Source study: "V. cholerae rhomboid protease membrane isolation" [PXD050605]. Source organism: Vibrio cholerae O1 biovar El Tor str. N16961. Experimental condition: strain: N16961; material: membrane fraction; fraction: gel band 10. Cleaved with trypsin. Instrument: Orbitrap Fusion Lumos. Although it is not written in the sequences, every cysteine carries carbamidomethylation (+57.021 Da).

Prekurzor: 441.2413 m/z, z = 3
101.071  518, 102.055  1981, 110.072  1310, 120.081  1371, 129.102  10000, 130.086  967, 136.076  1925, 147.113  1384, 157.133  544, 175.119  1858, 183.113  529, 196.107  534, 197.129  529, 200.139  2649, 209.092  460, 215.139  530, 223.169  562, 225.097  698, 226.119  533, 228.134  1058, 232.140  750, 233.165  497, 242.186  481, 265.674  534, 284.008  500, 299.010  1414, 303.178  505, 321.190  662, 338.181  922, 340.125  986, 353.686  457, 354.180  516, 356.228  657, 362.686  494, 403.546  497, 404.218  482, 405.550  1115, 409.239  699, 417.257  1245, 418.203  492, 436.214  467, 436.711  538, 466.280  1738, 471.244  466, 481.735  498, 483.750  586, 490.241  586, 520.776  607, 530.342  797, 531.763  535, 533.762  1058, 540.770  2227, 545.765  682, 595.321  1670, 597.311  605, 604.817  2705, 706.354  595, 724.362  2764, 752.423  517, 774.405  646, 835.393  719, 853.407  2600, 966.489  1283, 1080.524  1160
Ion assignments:
147.113 y(1)+
466.280 y(3)+
595.321 y(4)+
724.362 y(5)+
362.686 y(5)++
853.407 y(6)+
966.489 y(7)+
483.750 y(7)++
1080.524 y(8)+
540.770 y(8)++
604.817 y(9)++
403.546 y(9)+++
242.186 b(2)+
356.228 b(3)+
129.102 y(1)-H2O+
130.086 y(1)-NH3+
706.354 y(5)-H2O+
835.393 y(6)-H2O+
418.203 y(6)-H2O++
531.763 y(8)-H2O++
102.055 imm E
136.076 imm Y
Matches:
- IKNLEEEYRK	confident, 99%
Modified residues: none
Elemental formula: C58H96N16O19
Mass error: -1.3 ppm
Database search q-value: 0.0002
Neutral mass: 1320.702 Da
Order not shown by the fragments: Y8-R9